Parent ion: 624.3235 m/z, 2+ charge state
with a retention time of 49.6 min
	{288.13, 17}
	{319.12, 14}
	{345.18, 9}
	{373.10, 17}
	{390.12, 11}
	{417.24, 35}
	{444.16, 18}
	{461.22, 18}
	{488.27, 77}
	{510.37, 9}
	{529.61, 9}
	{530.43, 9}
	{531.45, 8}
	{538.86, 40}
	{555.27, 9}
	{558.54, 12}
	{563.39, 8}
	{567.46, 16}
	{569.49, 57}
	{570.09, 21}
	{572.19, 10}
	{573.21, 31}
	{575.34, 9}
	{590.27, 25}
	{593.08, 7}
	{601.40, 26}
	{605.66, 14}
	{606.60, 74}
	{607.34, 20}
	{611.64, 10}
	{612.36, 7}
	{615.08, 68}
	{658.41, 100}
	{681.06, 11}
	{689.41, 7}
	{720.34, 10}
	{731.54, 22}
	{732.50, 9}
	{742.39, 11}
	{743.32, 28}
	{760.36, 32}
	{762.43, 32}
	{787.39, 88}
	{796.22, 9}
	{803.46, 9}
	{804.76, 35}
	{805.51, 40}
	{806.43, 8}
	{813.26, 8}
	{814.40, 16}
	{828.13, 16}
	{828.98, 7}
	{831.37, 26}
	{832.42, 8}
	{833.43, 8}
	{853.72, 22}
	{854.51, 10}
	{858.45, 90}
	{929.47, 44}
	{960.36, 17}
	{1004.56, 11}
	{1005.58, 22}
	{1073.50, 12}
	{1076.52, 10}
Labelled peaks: y(2) = 288.13, b(3) = 319.12, b(4)-17 = 373.10, b(4) = 390.12, y(3) = 417.24, b(5)-17 = 444.16, b(5) = 461.22, y(4) = 488.27, y(10)^2 = 538.86, b(6)-18 = 572.19, b(6)-17 = 573.21, b(6) = 590.27, y(5) = 601.40, prec-18^2 = 615.08, y(6) = 658.41, b(8)-18 = 742.39, b(8)-17 = 743.32, b(8) = 760.36, y(7) = 787.39, b(9)-18 = 813.26, b(9)-17 = 814.40, b(9) = 831.37, b(9) iso1 = 832.42, y(8) = 858.45, y(9) = 929.47, b(10) = 960.36, b(11) = 1073.50, y(10) = 1076.52
Leading candidate: GNFAAEGIAELR
Est. probability: 0.99
Could also be: none
PTMs: none; Precursor mass error: +1.5 ppm; Bonds covered: 10 of 11; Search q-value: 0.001; Measured neutral mass: 1246.632 Da; Stretches of unproven order: G1-N2

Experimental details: Peptides were produced with trypsin as the protease. Measured on LTQ Orbitrap Velos (CID). Fragment tolerance: 0.5 m/z.